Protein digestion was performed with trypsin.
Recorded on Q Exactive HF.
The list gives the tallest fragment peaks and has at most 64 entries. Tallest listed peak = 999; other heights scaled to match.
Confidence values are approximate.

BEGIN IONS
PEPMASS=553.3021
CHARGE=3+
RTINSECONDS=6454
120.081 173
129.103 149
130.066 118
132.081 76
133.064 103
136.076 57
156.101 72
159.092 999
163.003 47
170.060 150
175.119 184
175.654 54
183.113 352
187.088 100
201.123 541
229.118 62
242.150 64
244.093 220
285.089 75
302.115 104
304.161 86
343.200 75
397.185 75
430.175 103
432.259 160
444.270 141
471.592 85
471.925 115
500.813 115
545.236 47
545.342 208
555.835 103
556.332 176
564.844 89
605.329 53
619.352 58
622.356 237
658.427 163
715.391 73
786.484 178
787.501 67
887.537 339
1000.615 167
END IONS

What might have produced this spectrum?
EVWDQLTQLLKER
Estimated probability: 99%

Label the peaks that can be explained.
* 159.09 = immonium W
* 201.12 = a2+
* 887.54 = y7+
* 622.36 = y10++
* 244.09 = internal DQ
* 545.34 = y4+
* 175.12 = y1+
* 786.48 = y6+
* 556.33 = y9-NH3++
* 1000.62 = y8+
* 658.43 = y5+
* 432.26 = y3+
* 444.27 = y7++
* 500.81 = y8++
* 302.12 = internal WD
* 555.84 = y9-H2O++
* 430.18 = internal WDQ
* 564.84 = y9++
* 304.16 = y2+
* 343.20 = internal QLT
* 397.19 = b3-H2O+
* 715.39 = y11++
* 242.15 = internal QL
* 229.12 = b2+

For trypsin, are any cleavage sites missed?
1 skipped, after K11.

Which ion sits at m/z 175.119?
m/z 175.119 = y1+; the last residue (R), charge 1+.